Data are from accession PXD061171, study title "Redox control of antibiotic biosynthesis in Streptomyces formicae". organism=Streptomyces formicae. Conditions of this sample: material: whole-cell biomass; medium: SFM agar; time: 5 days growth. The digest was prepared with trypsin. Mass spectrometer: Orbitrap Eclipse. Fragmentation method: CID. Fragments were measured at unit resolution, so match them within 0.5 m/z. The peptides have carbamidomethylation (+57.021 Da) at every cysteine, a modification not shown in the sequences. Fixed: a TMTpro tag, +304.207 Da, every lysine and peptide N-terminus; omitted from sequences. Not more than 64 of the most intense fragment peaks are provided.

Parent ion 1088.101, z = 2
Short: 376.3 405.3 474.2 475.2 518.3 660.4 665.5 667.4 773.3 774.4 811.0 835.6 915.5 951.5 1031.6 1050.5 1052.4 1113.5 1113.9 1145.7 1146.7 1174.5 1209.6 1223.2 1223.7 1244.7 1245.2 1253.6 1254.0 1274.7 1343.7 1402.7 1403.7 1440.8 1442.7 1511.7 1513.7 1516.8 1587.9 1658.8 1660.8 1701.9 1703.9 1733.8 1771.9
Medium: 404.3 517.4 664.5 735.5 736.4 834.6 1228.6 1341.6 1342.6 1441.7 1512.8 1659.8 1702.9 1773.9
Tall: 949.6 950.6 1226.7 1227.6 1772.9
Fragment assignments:
474.2	y4
660.4	y6
773.3	y7
1226.7	y11
1341.6	y12
1440.8	y13
1511.7	y14
1658.8	y15
1771.9	y16
404.3	b1
517.4	b2
664.5	b3
735.5	b4
834.6	b5
949.6	b6
1145.7	b8
1402.7	b10
1701.9	b13
1209.6	y11-NH3
376.3	a1
405.3	b1 13C
475.2	y4 13C
518.3	b2 13C
665.5	b3 13C
835.6	b5 13C
ID: VLFAVDPVQEIADEAVR
Estimated confidence: almost certain
Lower-ranked matches: n/a
PTMs: only the fixed ones
Formula: C92[13C]7H160N22[15N]2O30
Calculated mass: 2174.1908 Da
Share of listed intensity explained: 41%
Cleavages seen: 10 of 16
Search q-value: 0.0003
Observed mass: 2174.187 Da